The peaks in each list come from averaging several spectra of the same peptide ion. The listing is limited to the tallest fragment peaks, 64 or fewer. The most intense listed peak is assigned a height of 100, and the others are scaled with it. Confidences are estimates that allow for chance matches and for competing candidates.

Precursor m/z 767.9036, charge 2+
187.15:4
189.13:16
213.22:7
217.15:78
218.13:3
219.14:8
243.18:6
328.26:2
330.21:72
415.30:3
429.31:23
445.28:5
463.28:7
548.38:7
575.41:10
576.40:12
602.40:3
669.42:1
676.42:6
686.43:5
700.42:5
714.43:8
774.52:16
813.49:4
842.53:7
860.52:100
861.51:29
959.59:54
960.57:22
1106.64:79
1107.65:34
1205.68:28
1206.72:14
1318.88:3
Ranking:
  SEIVFVSPTGEEIK [99%]
Mods: none
Elemental formula: C69H111N15O24
Monoisotopic mass: 1533.7926 Da
Intensity explained: 88%
Stretches of unproven order: S1-E2, S7-P8, G10-K14
Fragment matches: 189.13 -> a2, 217.15 -> b2, 243.18 -> y2-NH3, 330.21 -> b3, 429.31 -> b4, 548.38 -> a5, 575.41 -> y5, 576.40 -> b5, 676.42 -> y6, 842.53 -> y8-H2O, 860.52 -> y8, 861.51 -> y8 M+1, 959.59 -> y9, 960.57 -> b9, 1106.64 -> y10, 1107.65 -> y10 M+1, 1205.68 -> y11, 1206.72 -> y11 M+1, 1318.88 -> y12

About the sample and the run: Source species: Zea mays. Fragmented by HCD. Expect fragment mass errors of up to 0.5 m/z.